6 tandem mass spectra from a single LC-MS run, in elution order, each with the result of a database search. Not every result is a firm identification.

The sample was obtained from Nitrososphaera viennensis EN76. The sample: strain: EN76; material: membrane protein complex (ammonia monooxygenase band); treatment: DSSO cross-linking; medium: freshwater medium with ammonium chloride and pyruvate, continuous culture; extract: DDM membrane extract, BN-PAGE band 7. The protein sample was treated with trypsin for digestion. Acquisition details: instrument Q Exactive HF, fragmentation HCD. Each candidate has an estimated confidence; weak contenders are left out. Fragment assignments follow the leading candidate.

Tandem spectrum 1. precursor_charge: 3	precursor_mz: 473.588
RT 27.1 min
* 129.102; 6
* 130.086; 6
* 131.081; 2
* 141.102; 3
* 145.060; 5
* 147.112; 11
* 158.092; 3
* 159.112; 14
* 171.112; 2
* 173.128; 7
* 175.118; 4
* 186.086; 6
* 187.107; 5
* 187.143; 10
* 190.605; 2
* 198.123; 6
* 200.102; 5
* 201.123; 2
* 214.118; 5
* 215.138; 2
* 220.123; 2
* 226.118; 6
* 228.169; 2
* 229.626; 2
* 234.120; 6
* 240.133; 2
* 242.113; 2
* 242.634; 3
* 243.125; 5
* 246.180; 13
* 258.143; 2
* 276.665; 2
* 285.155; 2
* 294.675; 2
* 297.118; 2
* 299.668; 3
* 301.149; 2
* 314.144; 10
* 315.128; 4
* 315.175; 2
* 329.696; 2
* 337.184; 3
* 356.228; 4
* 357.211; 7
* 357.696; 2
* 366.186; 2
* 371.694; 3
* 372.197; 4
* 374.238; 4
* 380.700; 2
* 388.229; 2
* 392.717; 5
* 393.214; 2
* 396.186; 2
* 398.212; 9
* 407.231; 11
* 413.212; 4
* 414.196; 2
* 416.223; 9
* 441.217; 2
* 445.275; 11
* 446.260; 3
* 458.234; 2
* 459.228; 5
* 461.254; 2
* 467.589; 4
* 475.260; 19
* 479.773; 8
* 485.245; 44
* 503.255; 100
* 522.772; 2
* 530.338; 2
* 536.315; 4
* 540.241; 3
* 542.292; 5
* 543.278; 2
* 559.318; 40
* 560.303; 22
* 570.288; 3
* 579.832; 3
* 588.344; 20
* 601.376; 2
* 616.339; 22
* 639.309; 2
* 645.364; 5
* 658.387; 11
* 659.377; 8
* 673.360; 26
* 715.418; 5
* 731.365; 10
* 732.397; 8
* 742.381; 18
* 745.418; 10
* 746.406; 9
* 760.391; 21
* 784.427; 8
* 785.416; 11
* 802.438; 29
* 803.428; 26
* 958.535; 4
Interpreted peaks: 147.112 [y(1) +K]; 246.180 [y(2) +V]; 374.238 [y(3) +Q]; 445.275 [y(4) +A]; 559.318 [y(5) +N]; 658.387 [y(6) +V]; 329.696 [y(6)^2]; 745.418 [y(7) +S]; 802.438 [y(8) +G]; 315.175 [b(3) +RGT]; 158.092 [b(3)^2]; 416.223 [b(4) +T]; 503.255 [b(5) +S]; 616.339 [b(6) +L]; 673.360 [b(7) +G]; 337.184 [b(7)^2]; 760.391 [b(8) +S]; 380.700 [b(8)^2]; 522.772 [b(11)^2 +VNA]; 129.102 [y(1)-H2O]; 130.086 [y(1)-NH3]; 228.169 [y(2)-H2O]; 356.228 [y(3)-H2O]; 357.211 [y(3)-NH3]; 542.292 [y(5)-NH3]; 784.427 [y(8)-H2O]; 785.416 [y(8)-NH3]; 392.717 [y(8)-H2O^2]; 393.214 [y(8)-NH3^2]; 398.212 [b(4)-H2O]; 200.102 [b(4)-NH3^2]; 485.245 [b(5)-H2O]; 243.125 [b(5)-H2O^2]; 299.668 [b(6)-H2O^2]; 742.381 [b(8)-H2O]; 371.694 [b(8)-H2O^2]; 388.229 [a(4)]; 475.260 [a(5)]; 588.344 [a(6)]; 645.364 [a(7)]; 732.397 [a(8)]; 467.589 [prec-NH3^3]; 145.060 [internal GS]; 159.112 [internal SV-CO]; 171.112 [internal LG]; 173.128 [internal SL-CO]; 186.086 [internal NA]; 187.107 [internal SV]; 201.123 [internal SL]; 214.118 [internal VN]; 240.133 [internal SLG-H2O]; 258.143 [internal SLG]; 285.155 [internal VNA]; 301.149 [internal SVN]; 314.144 [internal NAQ]; 413.212 [internal VNAQ]; 372.197 [b(8)-H2O^2 isotope]
Possible peptides:
#1 RGTTSLGSVNAQVK selected as M+1 70%
#2 RGTTSLGSVN(deam)AQVK 20%
Organism: Nitrososphaera viennensis; Measured neutral mass: 1417.742 Da (M+1 peak)

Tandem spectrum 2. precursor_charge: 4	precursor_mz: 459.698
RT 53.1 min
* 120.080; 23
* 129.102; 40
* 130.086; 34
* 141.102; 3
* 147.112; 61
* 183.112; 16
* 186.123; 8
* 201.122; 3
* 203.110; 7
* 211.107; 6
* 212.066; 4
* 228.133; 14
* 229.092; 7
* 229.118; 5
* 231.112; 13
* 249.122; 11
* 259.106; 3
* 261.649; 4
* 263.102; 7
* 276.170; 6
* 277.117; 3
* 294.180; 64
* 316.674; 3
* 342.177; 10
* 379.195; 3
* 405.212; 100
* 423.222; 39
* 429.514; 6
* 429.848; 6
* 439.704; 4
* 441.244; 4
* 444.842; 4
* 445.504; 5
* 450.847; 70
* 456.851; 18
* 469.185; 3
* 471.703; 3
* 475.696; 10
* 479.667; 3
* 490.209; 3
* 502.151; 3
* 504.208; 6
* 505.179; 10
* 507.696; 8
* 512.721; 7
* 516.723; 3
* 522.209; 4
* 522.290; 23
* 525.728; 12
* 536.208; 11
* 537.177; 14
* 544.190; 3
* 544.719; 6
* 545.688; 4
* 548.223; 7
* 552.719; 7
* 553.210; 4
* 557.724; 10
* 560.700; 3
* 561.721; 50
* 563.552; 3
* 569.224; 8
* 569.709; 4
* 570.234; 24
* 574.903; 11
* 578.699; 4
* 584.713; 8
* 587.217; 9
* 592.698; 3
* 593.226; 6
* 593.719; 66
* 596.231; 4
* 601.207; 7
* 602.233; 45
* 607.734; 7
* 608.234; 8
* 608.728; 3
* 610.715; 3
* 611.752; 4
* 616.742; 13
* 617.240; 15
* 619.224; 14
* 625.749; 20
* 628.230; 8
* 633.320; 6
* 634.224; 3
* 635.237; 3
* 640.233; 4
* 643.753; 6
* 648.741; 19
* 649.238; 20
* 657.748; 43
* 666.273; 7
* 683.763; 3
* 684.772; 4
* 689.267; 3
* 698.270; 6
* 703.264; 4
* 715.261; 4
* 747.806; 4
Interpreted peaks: 147.112 [y(1) +K]; 294.180 [y(2) +F]; 423.222 [y(3) +E]; 522.290 [y(4) +V]; 261.649 [y(4)^2]; 648.741 [y(11)^2]; 698.270 [y(12)^2 +V]; 747.806 [y(13)^2 +V]; 228.133 [b(2) +IN]; 342.177 [b(3) +N]; 441.244 [b(4) +V]; 129.102 [y(1)-H2O]; 130.086 [y(1)-NH3]; 276.170 [y(2)-H2O]; 405.212 [y(3)-H2O]; 203.110 [y(3)-H2O^2]; 633.320 [y(5)-NH3]; 316.674 [y(5)-H2O^2]; 616.742 [y(11)-CH4SO^2]; 666.273 [y(12)-CH4SO^2]; 689.267 [y(12)-H2O^2]; 211.107 [b(2)-NH3]; 120.080 [Imm-F]; 617.240 [y(11)-CH4SO^2 isotope]; 649.238 [y(11)^2 isotope]
Possible peptides:
#1 INNVVSM(ox)SDGDQVEFK + a calcium ion in place of two protons (+37.947 Da) (site open) 90%
Organism: Nitrososphaera viennensis; Measured neutral mass: 1834.763 Da

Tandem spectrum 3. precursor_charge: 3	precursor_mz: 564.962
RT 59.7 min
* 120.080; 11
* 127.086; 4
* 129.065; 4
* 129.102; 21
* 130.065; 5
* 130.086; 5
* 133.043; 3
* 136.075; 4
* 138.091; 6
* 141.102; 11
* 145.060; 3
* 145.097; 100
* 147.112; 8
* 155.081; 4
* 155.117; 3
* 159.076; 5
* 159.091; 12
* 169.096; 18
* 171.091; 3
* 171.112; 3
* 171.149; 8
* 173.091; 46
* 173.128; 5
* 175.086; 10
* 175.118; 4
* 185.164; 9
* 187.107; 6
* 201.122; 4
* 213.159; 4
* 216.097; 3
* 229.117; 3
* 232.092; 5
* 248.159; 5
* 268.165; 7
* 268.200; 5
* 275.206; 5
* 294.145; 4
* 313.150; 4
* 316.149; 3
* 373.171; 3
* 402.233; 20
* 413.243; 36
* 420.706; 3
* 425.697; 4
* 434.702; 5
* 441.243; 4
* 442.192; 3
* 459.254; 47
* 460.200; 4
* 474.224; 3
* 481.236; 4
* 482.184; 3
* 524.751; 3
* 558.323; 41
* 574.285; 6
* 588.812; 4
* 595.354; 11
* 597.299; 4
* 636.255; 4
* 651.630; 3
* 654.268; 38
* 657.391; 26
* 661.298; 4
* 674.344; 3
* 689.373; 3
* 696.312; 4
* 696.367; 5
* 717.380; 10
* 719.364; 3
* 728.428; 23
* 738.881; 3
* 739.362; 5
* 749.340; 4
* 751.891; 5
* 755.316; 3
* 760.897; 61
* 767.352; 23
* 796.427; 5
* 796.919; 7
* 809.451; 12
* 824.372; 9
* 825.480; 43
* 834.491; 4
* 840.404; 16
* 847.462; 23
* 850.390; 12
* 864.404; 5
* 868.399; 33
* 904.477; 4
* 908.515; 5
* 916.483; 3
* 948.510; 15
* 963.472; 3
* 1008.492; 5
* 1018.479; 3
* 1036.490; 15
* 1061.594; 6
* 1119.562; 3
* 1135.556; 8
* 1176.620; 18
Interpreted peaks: 147.112 [y(1) +K]; 248.159 [y(2) +T]; 402.233 [y(4) +PG]; 459.254 [y(5) +G]; 558.323 [y(6) +V]; 657.391 [y(7) +V]; 728.428 [y(8) +A]; 825.480 [y(9) +P]; 413.243 [y(9)^2]; 1176.620 [y(12) +D(na)IT]; 588.812 [y(12)^2]; 717.380 [y(15)^2 +GSI]; 760.897 [y(16)^2 +S]; 173.091 [b(2) +TA]; 654.268 [b(7)]; 767.352 [b(8) +I]; 868.399 [b(9) +T]; 1036.490 [b(11) +PA]; 1135.556 [b(12) +V]; 129.102 [y(1)-H2O]; 130.086 [y(1)-NH3]; 441.243 [y(5)-H2O]; 908.515 [y(10)-H2O]; 751.891 [y(16)-H2O^2]; 155.081 [b(2)-H2O]; 636.255 [b(7)-H2O]; 749.340 [b(8)-H2O]; 850.390 [b(9)-H2O]; 1018.479 [b(11)-H2O]; 145.097 [a(2)]; 739.362 [a(8)]; 840.404 [a(9)]; 1008.492 [a(11)]; 141.102 [internal PA-CO]; 145.060 [internal SG]; 159.076 [internal AS]; 169.096 [internal PA]; 171.112 [internal AV]; 173.128 [internal SI-CO]; 201.122 [internal SI]; 216.097 [internal ASG]; 232.092 [internal SGS]; 268.165 [internal PAV]; 313.150 [internal GPGT]
Possible peptides:
#1 TASGSIDITPAVVGPGTK, carrying a sodium ion in place of a proton (+21.982 Da) at an undetermined site 90%
Organism: Nitrososphaera viennensis; Measured neutral mass: 1691.864 Da

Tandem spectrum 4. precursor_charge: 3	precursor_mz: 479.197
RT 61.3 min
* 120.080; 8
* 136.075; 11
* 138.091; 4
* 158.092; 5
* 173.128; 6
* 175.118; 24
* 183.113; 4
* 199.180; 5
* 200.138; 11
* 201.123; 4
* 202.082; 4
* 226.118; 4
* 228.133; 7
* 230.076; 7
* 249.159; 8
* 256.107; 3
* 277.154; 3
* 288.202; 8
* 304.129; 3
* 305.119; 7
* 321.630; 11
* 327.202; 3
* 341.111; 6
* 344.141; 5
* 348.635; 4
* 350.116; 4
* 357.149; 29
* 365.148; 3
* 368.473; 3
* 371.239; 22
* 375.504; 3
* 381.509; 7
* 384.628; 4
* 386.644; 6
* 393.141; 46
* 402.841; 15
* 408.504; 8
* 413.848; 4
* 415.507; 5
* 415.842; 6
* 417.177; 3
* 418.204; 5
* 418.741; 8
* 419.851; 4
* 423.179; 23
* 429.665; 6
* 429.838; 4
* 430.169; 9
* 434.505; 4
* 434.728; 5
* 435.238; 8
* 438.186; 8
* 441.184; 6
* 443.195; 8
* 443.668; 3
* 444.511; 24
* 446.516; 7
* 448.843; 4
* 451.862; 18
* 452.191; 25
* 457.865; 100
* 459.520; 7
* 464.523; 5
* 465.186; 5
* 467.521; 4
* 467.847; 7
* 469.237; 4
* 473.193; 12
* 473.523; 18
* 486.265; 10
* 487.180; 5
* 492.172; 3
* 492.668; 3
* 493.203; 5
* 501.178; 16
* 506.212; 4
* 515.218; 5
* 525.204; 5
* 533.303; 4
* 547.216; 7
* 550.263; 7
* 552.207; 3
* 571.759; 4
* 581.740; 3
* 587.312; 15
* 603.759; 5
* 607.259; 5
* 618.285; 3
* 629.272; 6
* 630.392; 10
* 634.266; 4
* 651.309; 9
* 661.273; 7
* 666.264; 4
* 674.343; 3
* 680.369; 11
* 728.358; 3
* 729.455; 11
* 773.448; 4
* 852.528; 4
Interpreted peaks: 175.118 [y(1) +R]; 288.202 [y(2) +L]; 435.238 [y(3) +M(ox)]; 550.263 [y(4) +D]; 651.309 [y(5) +T]; 547.216 [y(9)^2]; 365.148 [y(9)^3]; 603.759 [y(10)^2 +I]; 402.841 [y(10)^3]; 661.273 [y(11)^2 +D]; 441.184 [y(11)^3]; 230.076 [b(2) +ND]; 158.092 [y(1)-NH3]; 371.239 [y(3)-CH4SO]; 486.265 [y(4)-CH4SO]; 587.312 [y(5)-CH4SO]; 515.218 [y(9)-CH4SO^2]; 571.759 [y(10)-CH4SO^2]; 629.272 [y(11)-CH4SO^2]; 202.082 [a(2)]; 457.865 [prec-CH4SO^3]; 473.193 [prec-H2O^3]; 473.523 [prec-NH3^3]; 120.080 [Imm-F]
Possible peptides:
#1 NDIAFADTDM(ox)LR with a calcium ion in place of two protons (+37.947 Da); the site is not settled 75%
#2 something else 25%
Measured neutral mass: 1434.569 Da

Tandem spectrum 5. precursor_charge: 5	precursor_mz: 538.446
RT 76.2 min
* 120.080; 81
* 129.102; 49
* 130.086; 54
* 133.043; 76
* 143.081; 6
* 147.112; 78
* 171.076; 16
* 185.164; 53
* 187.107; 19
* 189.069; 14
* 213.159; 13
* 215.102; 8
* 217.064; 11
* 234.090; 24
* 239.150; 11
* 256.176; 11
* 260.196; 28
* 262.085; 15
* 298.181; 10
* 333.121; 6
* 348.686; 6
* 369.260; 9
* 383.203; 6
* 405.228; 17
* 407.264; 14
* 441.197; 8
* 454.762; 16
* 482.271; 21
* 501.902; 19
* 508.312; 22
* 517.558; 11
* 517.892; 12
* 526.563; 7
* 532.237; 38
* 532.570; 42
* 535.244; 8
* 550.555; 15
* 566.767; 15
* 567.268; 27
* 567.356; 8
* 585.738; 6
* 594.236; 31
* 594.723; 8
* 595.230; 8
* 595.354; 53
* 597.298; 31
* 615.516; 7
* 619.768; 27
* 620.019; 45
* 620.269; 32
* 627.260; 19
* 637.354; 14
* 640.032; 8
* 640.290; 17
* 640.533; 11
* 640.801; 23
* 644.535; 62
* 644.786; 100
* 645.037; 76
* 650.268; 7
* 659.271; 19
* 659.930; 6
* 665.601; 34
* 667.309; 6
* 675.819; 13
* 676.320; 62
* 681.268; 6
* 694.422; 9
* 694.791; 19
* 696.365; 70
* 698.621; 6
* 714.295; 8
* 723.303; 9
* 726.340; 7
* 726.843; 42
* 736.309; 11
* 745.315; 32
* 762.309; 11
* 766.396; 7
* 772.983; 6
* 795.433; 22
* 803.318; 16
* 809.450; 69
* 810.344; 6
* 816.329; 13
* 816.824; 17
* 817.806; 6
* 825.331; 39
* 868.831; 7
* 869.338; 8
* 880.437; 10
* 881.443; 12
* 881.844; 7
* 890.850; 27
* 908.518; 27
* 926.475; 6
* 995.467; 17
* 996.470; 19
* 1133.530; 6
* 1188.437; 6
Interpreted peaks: 147.112 [y(1) +K]; 260.196 [y(2) +L]; 407.264 [y(3) +F]; 508.312 [y(4) +T]; 637.354 [y(5) +E]; 766.396 [y(6) +E]; 880.437 [y(7) +N]; 585.738 [y(9)^2 +HD(ca)]; 659.271 [y(10)^2 +F]; 694.791 [y(11)^2 +A]; 745.315 [y(12)^2 +T]; 825.331 [y(13)^2 +C(cam)]; 550.555 [y(13)^3]; 890.850 [y(14)^2 +M]; 594.236 [y(14)^3]; 627.260 [y(15)^3 +V]; 665.601 [y(16)^3 +D]; 698.621 [y(17)^3 +V]; 213.159 [b(2) +LV]; 369.260 [b(3) +R]; 595.354 [b(5) +PE]; 298.181 [b(5)^2]; 694.422 [b(6) +V]; 809.450 [b(7) +D]; 405.228 [b(7)^2]; 908.518 [b(8) +V]; 454.762 [b(8)^2]; 810.344 [b(20)^3]; 129.102 [y(1)-H2O]; 130.086 [y(1)-NH3]; 650.268 [y(10)-H2O^2]; 736.309 [y(12)-H2O^2]; 816.329 [y(13)-H2O^2]; 816.824 [y(13)-NH3^2]; 881.844 [y(14)-H2O^2]; 185.164 [a(2)]; 567.356 [a(5)]; 187.107 [internal VD-CO]; 215.102 [internal VD]; 234.090 [internal C(cam)T-CO]; 256.176 [internal VR]; 262.085 [internal C(cam)T]; 333.121 [internal C(cam)TA]; 383.203 [internal RPE]; 441.197 [internal PEVD]; 482.271 [internal VRPE]; 120.080 [Imm-F]; 133.043 [Imm-C(cam)]
Possible peptides:
#1 LVRPEVDVMC(cam)TAFHDNEETFLK with a calcium ion in place of two protons (+37.947 Da) (unlocalised) 90%
Organism: Homo sapiens; Measured neutral mass: 2687.194 Da

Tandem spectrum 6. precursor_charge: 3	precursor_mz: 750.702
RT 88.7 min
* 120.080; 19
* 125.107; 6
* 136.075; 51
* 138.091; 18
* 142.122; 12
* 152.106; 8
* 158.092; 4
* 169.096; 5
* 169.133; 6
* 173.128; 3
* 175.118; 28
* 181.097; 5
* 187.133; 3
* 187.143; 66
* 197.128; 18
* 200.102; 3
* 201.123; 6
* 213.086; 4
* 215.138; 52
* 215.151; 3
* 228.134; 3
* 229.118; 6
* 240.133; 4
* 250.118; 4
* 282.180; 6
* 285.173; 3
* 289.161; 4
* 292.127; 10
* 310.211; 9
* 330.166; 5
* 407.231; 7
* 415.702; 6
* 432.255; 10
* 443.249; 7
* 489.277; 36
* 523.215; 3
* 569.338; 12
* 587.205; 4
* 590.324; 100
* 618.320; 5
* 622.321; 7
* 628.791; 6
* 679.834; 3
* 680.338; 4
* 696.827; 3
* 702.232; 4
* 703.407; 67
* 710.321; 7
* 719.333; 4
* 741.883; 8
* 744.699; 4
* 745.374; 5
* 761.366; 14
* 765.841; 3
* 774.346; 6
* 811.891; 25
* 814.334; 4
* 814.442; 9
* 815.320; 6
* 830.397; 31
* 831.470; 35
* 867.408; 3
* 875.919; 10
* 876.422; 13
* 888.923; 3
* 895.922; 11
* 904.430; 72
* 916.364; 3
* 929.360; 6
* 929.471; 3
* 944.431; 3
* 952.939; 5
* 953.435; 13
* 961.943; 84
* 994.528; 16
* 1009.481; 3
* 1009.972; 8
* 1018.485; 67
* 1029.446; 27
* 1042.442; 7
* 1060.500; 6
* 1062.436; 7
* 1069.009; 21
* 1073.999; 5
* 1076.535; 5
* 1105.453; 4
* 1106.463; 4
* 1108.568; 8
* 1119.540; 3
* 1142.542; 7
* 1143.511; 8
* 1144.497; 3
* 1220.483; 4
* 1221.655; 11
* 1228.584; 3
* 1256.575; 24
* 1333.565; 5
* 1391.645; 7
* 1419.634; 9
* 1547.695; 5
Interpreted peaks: 175.118 [y(1) +R]; 432.255 [y(4) +GSL]; 489.277 [y(5) +G]; 590.324 [y(6) +T]; 703.407 [y(7) +I]; 831.470 [y(8) +Q]; 994.528 [y(9) +Y]; 1108.568 [y(10) +N]; 1221.655 [y(11) +I]; 679.834 [y(12)^2 +D(na)]; 761.366 [y(13)^2 +Y]; 811.891 [y(14)^2 +T]; 875.919 [y(15)^2 +Q]; 904.430 [y(16)^2 +G]; 961.943 [y(17)^2 +D]; 1018.485 [y(18)^2 +I]; 1069.009 [y(19)^2 +T]; 215.138 [b(2) +LT]; 443.249 [b(4) +ID]; 1029.446 [b(9)]; 1256.575 [b(11) +IN]; 1419.634 [b(12) +Y]; 1547.695 [b(13) +Q]; 158.092 [y(1)-NH3]; 814.442 [y(8)-NH3]; 407.231 [y(8)-H2O^2]; 867.408 [y(15)-NH3^2]; 895.922 [y(16)-NH3^2]; 952.939 [y(17)-H2O^2]; 953.435 [y(17)-NH3^2]; 1009.481 [y(18)-H2O^2]; 1009.972 [y(18)-NH3^2]; 1060.500 [y(19)-NH3^2]; 197.128 [b(2)-H2O]; 310.211 [b(3)-H2O]; 187.143 [a(2)]; 1228.584 [a(11)]; 1391.645 [a(12)]; 744.699 [prec-H2O^3]; 173.128 [internal SL-CO]; 201.123 [internal SL]; 228.134 [internal IN]; 229.118 [internal ID]; 292.127 [internal YQ]; 330.166 [internal TID]; 136.075 [Imm-Y]; 680.338 [y(12)^2 isotope]; 876.422 [y(15)^2 isotope]
Possible peptides:
#1 LTIDGQTYDINYQITGGSLR plus a sodium ion in place of a proton (+21.982 Da), site not determined 90%
Organism: Nitrososphaera viennensis; Measured neutral mass: 2249.084 Da